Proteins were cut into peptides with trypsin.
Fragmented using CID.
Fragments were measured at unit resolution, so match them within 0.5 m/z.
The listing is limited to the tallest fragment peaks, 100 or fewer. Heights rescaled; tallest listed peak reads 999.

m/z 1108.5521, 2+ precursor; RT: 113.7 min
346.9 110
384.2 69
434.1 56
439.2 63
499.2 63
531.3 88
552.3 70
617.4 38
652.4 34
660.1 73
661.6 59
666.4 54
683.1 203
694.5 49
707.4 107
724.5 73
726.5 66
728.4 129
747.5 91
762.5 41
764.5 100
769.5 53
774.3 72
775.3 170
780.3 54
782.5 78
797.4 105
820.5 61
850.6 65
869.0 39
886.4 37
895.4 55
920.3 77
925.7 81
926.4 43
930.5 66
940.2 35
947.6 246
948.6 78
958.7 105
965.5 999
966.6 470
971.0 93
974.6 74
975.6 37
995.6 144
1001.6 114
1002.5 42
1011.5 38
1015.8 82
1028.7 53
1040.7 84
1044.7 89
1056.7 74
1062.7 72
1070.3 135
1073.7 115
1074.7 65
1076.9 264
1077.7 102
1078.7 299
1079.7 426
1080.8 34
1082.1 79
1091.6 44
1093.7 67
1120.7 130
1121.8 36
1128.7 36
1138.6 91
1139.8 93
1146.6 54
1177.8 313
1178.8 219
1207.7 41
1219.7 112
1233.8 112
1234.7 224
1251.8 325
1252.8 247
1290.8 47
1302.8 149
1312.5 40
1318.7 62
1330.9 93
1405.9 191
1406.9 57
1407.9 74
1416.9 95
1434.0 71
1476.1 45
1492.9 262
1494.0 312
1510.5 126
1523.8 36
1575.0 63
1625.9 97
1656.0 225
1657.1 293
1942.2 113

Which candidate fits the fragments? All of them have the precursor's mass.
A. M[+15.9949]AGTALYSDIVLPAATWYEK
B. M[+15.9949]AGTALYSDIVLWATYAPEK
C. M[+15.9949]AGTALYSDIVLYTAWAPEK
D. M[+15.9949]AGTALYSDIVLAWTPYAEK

Option A.

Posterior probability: 99%
Peak assignments: 439.2 y3 | 707.4 b7-NH3 | 724.5 b7 | 726.5 y5 | 797.4 y6 | 850.6 y7-H2O | 926.4 b9 | 947.6 y8-H2O | 965.5 y8 | 966.6 y8+i | 1078.7 y9 | 1120.7 b11-H2O | 1121.8 b11-H2O+i | 1138.6 b11 | 1177.8 y10 | 1178.8 y10+i | 1233.8 b12-H2O | 1251.8 b12 | 1252.8 b12+i | 1290.8 y11 | 1330.9 b13-H2O | 1405.9 y12 | 1406.9 y12+i | 1492.9 y13 | 1656.0 y14